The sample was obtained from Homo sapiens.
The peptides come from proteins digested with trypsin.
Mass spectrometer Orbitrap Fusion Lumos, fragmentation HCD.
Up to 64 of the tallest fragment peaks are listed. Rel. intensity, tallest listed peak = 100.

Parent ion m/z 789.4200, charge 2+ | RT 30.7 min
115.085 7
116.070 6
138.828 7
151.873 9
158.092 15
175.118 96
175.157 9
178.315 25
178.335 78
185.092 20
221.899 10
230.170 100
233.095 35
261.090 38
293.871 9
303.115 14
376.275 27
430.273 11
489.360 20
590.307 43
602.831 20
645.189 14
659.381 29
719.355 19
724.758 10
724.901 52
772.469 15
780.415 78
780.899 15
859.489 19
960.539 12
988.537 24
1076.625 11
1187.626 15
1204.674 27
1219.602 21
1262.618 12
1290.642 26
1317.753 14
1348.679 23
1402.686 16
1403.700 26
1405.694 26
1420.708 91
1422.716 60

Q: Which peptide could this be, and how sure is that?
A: EMIQK[TMT6plex]EC[Carbamidomethyl]AAIR, 99%

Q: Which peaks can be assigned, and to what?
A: y1-NH3 158.092, y1 175.118, tag ion 230.170, a2 233.095, b2 261.090, internal C[Carbamidomethyl]AA 303.115, y4 430.273, y5 590.307, y8++ 602.831, y9++ 659.381, y6 719.355, y10++ 724.901, precursor-H2O++ 780.415, precursor-NH3++ 780.899, b5 859.489, a6 960.539, b6 988.537, y7 1076.625, y8-NH3 1187.626, y8 1204.674, b8 1219.602, b9 1290.642, y9 1317.753